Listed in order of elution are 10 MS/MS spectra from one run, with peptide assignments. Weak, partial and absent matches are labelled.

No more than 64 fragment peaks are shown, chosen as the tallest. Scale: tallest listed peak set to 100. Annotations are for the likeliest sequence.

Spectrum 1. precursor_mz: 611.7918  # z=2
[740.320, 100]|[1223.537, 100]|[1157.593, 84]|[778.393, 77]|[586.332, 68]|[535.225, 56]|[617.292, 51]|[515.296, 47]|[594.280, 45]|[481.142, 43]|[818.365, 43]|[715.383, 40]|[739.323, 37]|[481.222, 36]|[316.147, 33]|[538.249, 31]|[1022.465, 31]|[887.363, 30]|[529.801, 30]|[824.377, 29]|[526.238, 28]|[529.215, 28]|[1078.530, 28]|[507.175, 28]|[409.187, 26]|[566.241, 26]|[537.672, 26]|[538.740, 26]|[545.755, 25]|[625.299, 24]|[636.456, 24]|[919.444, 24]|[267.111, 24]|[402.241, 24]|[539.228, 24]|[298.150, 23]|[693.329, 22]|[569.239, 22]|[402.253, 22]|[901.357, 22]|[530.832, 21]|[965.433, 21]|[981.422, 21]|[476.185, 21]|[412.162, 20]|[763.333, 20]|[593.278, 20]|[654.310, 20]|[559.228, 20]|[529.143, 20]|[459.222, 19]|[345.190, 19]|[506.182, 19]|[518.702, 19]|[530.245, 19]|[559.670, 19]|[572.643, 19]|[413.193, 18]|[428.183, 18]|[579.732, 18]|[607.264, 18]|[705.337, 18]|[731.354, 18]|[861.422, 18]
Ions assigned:
  316.15 b(3)
  345.19 y(3)-CH4SO
  409.19 y(3)
  515.30 y(5)-CH4SO
  586.33 y(6)-CH4SO
  778.39 y(7)
  1022.47 y(9)
Assignment: VTDEQAVAM(ox)SR [90%]
Monoisotopic mass: 1221.5660 Da | Backbone bonds with an ion: 4 of 10

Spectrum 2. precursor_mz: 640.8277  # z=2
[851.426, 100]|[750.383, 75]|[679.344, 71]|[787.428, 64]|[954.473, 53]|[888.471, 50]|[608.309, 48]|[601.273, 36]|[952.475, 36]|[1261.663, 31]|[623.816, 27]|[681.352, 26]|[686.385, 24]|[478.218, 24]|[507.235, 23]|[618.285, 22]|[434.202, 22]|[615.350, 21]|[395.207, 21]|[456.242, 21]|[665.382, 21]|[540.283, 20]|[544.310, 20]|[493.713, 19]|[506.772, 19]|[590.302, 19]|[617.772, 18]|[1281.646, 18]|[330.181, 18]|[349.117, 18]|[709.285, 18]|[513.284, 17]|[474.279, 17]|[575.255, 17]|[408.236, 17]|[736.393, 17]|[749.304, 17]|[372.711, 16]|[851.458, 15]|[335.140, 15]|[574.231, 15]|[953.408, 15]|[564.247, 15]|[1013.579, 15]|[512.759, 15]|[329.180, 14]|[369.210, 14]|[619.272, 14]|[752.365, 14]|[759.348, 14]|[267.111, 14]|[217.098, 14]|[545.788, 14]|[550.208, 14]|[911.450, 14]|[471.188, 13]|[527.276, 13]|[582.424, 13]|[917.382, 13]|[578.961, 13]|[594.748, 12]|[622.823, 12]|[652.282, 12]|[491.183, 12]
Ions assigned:
  329.18 b(3)
  349.12 int. SNM(ox)
  544.31 y(5)-CH4SO
  590.30 y(11)^2
  608.31 y(5)
  679.34 y(6)
  686.39 y(7)-CH4SO
  750.38 y(7)
  787.43 y(8)-CH4SO
  851.43 y(8)
  888.47 y(9)-CH4SO
  952.48 y(9)
Assignment: TNLTTAASNM(ox)LK [99%]
Monoisotopic mass: 1279.6442 Da | Backbone bonds with an ion: 6 of 11

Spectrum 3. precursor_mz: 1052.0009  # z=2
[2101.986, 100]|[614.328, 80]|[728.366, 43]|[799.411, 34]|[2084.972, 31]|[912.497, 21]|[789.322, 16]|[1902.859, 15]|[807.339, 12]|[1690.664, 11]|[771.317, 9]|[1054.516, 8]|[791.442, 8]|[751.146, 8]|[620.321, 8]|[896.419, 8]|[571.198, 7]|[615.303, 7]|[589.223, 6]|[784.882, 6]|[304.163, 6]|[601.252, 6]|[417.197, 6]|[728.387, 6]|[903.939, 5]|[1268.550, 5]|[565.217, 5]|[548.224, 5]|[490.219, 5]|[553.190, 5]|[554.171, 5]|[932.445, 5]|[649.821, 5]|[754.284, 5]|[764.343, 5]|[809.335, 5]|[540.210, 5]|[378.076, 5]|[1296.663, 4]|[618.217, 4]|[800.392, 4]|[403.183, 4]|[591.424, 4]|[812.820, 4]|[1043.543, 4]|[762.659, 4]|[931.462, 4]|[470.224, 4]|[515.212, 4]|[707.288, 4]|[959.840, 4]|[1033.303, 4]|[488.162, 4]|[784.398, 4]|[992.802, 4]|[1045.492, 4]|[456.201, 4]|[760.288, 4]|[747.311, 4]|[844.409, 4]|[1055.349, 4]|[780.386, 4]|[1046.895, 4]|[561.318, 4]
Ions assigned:
  304.16 y(2)
  417.20 b(4)
  601.25 b(6)-H2O
  614.33 y(5)
  620.32 y(11)^2
  728.37 y(6)
  789.32 b(8)-H2O
  799.41 y(7)
  807.34 b(8)
  912.50 y(8)
  1296.66 y(12)
  1902.86 y(18)
Assignment: TVSEDSSTGPTEIANPNVER [90%]
Monoisotopic mass: 2101.9764 Da | Backbone bonds with an ion: 9 of 19

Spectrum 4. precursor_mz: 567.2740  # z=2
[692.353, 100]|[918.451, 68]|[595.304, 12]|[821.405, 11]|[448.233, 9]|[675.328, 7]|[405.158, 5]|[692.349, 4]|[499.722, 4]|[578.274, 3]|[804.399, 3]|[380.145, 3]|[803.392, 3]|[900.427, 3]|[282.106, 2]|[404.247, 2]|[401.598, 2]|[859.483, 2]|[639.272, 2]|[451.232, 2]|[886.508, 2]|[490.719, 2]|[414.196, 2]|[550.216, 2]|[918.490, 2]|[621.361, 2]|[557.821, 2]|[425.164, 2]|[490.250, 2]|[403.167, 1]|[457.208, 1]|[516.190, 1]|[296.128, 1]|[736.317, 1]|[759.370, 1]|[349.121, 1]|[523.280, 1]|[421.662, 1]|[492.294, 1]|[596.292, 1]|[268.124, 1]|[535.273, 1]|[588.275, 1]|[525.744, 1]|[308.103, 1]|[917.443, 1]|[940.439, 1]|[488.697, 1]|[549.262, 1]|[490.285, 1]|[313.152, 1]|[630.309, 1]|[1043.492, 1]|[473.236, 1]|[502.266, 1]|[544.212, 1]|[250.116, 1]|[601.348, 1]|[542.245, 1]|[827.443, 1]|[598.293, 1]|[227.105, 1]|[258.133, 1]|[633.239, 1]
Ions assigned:
  227.11 int. PE
  296.13 b(3)-NH3
  313.15 b(3)
  405.16 int. PFC(cam)
  425.16 b(4)-NH3
  448.23 y(3)
  578.27 y(4)-NH3
  595.30 y(4)
  675.33 y(5)-NH3
  692.35 y(5)
  803.39 y(6)-H2O
  821.41 y(6)
  918.45 y(7)
Assignment: TNPEPFC(cam)LR [99%]
Monoisotopic mass: 1132.5335 Da | Backbone bonds with an ion: 5 of 8

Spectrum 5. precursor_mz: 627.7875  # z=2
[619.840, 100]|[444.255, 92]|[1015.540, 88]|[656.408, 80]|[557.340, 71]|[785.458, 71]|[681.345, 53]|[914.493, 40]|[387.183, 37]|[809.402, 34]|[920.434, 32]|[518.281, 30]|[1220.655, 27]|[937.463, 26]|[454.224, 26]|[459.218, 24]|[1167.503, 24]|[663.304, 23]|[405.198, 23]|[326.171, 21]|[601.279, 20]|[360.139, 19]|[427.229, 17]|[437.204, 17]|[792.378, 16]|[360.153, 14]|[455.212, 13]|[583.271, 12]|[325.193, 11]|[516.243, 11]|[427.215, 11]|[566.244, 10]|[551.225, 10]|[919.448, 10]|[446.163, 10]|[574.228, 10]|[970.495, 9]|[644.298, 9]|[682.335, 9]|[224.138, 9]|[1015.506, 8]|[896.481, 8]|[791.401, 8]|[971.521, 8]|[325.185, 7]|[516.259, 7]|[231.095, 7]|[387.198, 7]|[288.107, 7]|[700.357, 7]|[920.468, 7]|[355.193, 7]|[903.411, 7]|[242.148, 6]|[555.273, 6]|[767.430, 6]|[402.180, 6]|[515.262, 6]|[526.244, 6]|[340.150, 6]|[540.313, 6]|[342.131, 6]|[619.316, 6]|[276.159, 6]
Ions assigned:
  387.18 y(3)-H2O
  405.20 y(3)
  518.28 y(4)
  526.24 y(8)-NH3^2
  551.23 int. MQQY
  574.23 b(5)
  681.35 y(5)
  792.38 y(6)-NH3
  809.40 y(6)
  919.45 y(7)-H2O
  920.43 y(7)-NH3
  937.46 y(7)
Assignment: DAMQQYLEEK [99%]
Monoisotopic mass: 1253.5598 Da | Backbone bonds with an ion: 5 of 9

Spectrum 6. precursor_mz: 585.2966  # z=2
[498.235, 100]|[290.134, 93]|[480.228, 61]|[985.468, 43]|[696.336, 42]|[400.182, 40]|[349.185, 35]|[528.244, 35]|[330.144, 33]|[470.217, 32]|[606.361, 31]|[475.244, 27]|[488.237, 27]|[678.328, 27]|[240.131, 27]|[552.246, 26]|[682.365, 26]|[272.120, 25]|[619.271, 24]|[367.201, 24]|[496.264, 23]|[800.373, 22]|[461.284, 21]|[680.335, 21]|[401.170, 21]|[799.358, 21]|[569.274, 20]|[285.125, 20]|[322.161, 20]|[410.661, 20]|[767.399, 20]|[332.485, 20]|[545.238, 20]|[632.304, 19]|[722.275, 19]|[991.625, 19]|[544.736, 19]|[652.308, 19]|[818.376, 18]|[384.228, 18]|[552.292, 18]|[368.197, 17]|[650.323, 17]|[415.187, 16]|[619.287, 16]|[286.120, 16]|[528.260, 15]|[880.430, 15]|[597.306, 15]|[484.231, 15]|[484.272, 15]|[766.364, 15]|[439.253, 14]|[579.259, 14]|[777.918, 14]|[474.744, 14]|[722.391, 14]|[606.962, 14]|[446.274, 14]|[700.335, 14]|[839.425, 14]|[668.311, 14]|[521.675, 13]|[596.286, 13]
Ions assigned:
  272.12 y(3)-H2O
  290.13 y(3)
  470.22 y(5)-H2O
  488.24 y(5)
  619.27 y(6)
  682.37 b(7)
  799.36 y(8)-H2O
  985.47 y(10)
Assignment: ALPAPTMPTPSS [90%]
Monoisotopic mass: 1168.5798 Da | Backbone bonds with an ion: 4 of 11

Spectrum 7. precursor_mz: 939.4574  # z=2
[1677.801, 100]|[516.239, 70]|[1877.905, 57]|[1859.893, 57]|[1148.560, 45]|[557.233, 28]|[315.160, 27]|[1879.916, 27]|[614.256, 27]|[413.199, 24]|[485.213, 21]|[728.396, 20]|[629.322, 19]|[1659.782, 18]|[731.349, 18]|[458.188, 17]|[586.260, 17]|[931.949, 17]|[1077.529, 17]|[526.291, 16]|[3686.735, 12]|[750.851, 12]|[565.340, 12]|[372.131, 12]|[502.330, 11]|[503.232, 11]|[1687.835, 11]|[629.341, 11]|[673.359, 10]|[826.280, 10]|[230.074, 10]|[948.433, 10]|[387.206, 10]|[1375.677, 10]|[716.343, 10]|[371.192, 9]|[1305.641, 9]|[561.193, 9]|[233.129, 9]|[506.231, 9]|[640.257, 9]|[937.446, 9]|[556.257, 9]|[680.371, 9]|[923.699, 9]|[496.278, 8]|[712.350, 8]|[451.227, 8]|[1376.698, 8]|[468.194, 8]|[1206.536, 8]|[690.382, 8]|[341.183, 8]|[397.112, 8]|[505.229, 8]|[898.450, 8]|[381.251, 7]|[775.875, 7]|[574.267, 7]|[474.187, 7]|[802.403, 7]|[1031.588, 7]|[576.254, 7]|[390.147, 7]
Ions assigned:
  372.13 b(3)-H2O
  390.15 b(3)
  485.21 b(4)-H2O
  503.23 b(4)
  516.24 y(4)
  556.26 b(5)-H2O
  557.23 b(5)-NH3
  574.27 b(5)
  614.26 b(6)-NH3
  629.32 y(5)
  712.35 b(7)-H2O
  728.40 y(6)
  1077.53 y(9)
  1148.56 y(10)
  1375.68 y(13)
  1877.91 parent
Assignment: QC(cam)TIAGVAYADVIPEDR [99%]
Monoisotopic mass: 1876.8989 Da | Backbone bonds with an ion: 8 of 16

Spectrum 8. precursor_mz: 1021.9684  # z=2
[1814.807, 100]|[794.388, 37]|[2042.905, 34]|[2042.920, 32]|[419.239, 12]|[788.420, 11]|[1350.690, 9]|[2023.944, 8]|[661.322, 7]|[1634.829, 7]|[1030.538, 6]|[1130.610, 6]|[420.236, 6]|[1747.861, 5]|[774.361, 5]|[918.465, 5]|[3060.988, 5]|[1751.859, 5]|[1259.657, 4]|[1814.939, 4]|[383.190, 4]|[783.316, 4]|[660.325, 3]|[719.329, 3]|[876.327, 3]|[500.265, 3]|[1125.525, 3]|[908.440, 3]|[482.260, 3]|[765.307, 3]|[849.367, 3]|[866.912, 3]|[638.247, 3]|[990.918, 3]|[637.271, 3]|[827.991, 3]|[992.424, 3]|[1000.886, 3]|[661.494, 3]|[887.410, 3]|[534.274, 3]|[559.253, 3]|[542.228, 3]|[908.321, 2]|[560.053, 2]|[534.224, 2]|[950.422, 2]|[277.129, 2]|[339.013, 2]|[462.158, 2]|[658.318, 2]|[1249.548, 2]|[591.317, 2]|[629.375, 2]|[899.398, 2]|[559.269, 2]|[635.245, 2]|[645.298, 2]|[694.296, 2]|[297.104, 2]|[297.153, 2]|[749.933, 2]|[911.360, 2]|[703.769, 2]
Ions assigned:
  383.19 b(4)
  419.24 y(3)
  482.26 b(5)
  534.27 y(4)
  774.36 b(7)
  794.39 y(6)
  899.40 y(15)-NH3^2
  1249.55 b(11)
  1814.81 y(15)
  2042.92 parent
Assignment: VEPGVEYSC(cam)DIPYDPFR [90%]
Monoisotopic mass: 2041.9091 Da | Backbone bonds with an ion: 7 of 16

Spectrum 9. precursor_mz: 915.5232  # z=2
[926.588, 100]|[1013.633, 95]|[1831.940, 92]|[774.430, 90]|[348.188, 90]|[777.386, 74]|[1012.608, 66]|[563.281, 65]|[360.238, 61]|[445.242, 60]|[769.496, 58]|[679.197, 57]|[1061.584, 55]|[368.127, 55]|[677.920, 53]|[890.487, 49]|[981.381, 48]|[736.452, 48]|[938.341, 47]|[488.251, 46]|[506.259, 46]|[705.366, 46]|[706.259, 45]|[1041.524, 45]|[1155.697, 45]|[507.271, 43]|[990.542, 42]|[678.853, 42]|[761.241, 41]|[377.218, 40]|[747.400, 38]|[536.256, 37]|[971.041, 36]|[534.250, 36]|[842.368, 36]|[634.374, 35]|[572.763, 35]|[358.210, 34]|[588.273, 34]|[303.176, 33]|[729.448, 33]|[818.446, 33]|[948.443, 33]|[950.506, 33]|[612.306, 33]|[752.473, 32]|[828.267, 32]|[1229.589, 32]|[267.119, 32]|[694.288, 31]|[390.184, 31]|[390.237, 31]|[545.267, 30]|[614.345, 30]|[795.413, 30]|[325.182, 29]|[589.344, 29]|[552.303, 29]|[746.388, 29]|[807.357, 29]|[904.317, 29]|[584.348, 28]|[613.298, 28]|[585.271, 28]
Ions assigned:
  348.19 b(3)
  488.25 b(5)-H2O
  506.26 b(5)
  747.40 b(8)
  752.47 y(7)-NH3
  769.50 y(7)
  818.45 b(9)
  1012.61 y(10)
Assignment: YAIASAVAASGVPSLLLAR [90%]
Monoisotopic mass: 1829.0411 Da | Backbone bonds with an ion: 5 of 18

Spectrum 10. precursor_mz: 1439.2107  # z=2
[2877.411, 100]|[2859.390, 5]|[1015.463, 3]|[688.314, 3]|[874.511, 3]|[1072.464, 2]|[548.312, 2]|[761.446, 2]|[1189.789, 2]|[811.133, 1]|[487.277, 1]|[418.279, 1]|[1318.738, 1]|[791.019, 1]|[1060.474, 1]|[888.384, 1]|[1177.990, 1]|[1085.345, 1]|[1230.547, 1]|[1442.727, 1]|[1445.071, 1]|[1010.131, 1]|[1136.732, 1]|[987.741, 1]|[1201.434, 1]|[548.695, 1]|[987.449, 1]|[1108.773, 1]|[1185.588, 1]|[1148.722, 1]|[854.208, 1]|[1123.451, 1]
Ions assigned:
  688.31 b(7)
  761.45 y(7)
  874.51 y(8)
  1015.46 b(11)
  1318.74 y(13)
  2877.41 parent
Assignment: VSSDVEAGGNVTWDAASTANAITLELASK [60%]

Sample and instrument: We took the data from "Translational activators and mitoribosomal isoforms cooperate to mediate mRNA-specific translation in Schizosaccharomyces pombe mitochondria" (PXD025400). Taxon: Schizosaccharomyces pombe 927. Protease: trypsin. Analysis was carried out on timsTOF Pro.